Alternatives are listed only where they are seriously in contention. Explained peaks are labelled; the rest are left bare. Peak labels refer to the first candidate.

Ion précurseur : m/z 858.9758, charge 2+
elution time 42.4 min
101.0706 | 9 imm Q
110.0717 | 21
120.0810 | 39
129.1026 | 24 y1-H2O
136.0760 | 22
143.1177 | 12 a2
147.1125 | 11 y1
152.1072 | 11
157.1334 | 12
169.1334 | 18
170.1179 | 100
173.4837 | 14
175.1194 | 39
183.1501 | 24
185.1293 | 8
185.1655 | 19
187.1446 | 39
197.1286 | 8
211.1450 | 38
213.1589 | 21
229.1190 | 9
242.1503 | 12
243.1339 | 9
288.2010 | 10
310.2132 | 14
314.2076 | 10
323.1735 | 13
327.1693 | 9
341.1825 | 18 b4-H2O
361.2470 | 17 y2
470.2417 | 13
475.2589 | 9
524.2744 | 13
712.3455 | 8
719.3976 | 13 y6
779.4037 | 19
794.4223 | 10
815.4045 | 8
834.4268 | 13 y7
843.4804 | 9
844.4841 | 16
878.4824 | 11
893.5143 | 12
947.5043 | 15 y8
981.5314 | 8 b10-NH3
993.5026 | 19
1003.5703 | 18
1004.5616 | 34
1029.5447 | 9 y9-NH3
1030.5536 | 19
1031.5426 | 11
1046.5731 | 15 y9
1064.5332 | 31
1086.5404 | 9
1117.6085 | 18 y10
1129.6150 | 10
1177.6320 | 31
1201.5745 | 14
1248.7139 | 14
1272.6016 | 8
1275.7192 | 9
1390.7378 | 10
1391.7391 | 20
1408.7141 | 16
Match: GLSTLQAVLDSAAEK[+86.0368]K, toss-up, 40%
Precursor neutral mass: 1715.937 Da

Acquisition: Sample from Mus musculus. Digestion of the proteins employed trypsin. Peptides were fragmented with HCD and the spectra were recorded on Q Exactive Plus.